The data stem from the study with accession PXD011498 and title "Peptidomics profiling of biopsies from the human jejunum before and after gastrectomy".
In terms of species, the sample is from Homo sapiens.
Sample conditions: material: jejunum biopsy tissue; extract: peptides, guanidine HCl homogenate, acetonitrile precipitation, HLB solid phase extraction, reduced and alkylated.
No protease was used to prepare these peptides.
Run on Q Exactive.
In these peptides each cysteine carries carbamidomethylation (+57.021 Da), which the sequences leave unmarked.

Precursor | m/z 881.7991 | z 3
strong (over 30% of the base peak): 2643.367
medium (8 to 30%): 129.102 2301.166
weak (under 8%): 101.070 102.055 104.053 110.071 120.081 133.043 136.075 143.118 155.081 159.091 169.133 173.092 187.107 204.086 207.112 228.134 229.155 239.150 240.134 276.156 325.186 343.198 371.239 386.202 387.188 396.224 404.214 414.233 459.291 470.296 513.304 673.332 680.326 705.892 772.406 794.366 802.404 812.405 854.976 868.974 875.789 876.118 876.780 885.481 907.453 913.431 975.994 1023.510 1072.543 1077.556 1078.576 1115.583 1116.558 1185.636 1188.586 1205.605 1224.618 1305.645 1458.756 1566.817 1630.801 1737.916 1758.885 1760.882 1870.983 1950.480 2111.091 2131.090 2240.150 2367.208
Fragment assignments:
| m/z | ion |
|---|---|
| 2643.37 | prec |
| 2301.17 | y21 |
| 2131.09 | y19 |
| 120.08 | F immonium |
| 1185.64 | b11 |
| 907.45 | y7 |
| 876.12 | prec-NH3³⁺ |
| 414.23 | b4 |
| 1077.56 | y9 |
| 1758.89 | y16 |
| 276.16 | y2 |
| 1115.58 | y20²⁺ |
| 772.41 | b7 |
| 513.30 | b5 |
| 1566.82 | b15 |
| 2240.15 | b21 |
| 1205.61 | y10 |
| 101.07 | Q immonium |
| 794.37 | y6 |
| 396.22 | b4-H2O |
| 2111.09 | b20 |
| 1188.59 | y10-NH3 |
| 1458.76 | y13 |
| 875.79 | prec-H2O³⁺ |
| 673.33 | b6 |
| 885.48 | b8 |
| 133.04 | C(cam) immonium |
| 387.19 | y3-NH3 |
| 1630.80 | y15 |
| 404.21 | y3 |
| 325.19 | b3-H2O |
| 680.33 | y5 |
| 868.97 | b17²⁺ |
| 102.06 | E immonium |
| 343.20 | b3 |
| 1224.62 | b12-H2O |
| 386.20 | y3-H2O |
| 187.11 | a2 |
Hits: {"[+42.0106]-ATKAVCVLKGDGPVQGIINFEQKE": "probable, 95%"}
Calculated mass: 2642.3738 Da
Mass error: +0.6 ppm
Explained intensity: 72%
Cleavages seen: 16 of 23
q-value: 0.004
Species: Homo sapiens
Observed mass: 2642.375 Da